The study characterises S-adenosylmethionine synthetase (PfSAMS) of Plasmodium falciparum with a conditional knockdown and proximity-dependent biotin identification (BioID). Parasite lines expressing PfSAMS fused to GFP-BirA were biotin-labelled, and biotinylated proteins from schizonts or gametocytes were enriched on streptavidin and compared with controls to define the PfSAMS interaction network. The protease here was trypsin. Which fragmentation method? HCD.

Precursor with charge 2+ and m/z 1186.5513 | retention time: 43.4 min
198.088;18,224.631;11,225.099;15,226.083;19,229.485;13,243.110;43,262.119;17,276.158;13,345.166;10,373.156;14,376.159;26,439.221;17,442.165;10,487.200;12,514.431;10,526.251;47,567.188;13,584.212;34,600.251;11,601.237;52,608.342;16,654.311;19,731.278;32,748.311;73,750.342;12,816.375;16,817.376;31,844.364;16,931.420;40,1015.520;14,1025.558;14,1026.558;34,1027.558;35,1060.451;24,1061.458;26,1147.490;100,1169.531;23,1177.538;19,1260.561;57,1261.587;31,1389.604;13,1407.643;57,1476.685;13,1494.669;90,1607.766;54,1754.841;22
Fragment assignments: y2 at 276.158 | y3 at 439.221 | y4 at 526.251 | y5 at 654.311 | y6 at 817.376 | y7 at 931.420 | y8 at 1060.451 | y9 at 1147.490 | y10 at 1260.561 | y11 at 1407.643 | y12 at 1494.669 | y13 at 1607.766 | y14 at 1754.841 | b2 at 243.110 | y12-H2O at 1476.685 | b2-H2O at 225.099 | b2-NH3 at 226.083 | b3-NH3 at 373.156 | b4-NH3 at 487.200 | b5-H2O at 600.251 | b5-NH3 at 601.237 | b6-NH3 at 748.311 | precursor-H2O++ at 1177.538 | internal NF at 262.119 | y8 M+1 at 1061.458
First choice: QNFNNFLSFLSENYQSYEK
Match probability: 99%
Molecular formula: C108H150N26O35
Mass error: +5.2 ppm
Bonds covered: 14 of 18
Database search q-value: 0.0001
Neutral mass: 2371.088 Da
Order taken from the database: Q1-N2, F3-N5, E18-K19